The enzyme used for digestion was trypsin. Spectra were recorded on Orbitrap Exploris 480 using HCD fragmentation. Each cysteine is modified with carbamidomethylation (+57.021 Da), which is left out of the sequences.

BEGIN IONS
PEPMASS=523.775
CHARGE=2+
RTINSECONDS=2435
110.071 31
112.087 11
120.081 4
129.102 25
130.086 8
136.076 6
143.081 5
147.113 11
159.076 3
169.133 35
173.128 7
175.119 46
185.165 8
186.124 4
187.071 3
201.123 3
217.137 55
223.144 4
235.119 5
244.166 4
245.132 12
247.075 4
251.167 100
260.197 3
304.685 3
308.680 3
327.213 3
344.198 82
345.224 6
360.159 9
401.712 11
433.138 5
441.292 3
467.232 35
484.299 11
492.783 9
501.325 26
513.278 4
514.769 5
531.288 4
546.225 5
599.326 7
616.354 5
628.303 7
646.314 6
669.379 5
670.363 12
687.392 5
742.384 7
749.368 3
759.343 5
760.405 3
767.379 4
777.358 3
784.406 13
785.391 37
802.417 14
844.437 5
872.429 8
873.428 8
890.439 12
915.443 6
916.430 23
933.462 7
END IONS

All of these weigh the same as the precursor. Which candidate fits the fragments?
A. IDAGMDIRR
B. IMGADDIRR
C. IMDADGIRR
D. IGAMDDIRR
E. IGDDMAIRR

C. Matched b and y ions by option: 4 for A, 7 for B, 15 for C, 4 for D and 4 for E.

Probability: 99%
Ion assignments: 175.119 -> y1; 501.325 -> y4; 251.167 -> y4++; 616.354 -> y5; 308.680 -> y5++; 687.392 -> y6; 344.198 -> y6++; 802.417 -> y7; 401.712 -> y7++; 933.462 -> y8; 467.232 -> y8++; 245.132 -> b2; 360.159 -> b3; 546.225 -> b5; 872.429 -> b8; 484.299 -> y4-NH3; 599.326 -> y5-NH3; 669.379 -> y6-H2O; 670.363 -> y6-NH3; 784.406 -> y7-H2O; 785.391 -> y7-NH3; 915.443 -> y8-H2O; 916.430 -> y8-NH3; 217.137 -> a2; 844.437 -> a8; 514.769 -> parent-H2O++; 159.076 -> internal DA-CO; 187.071 -> internal DA; 247.075 -> internal MD; 327.213 -> internal GIR; 433.138 -> internal MDAD; 112.087 -> Imm-R-NH3; 873.428 -> b8 isotope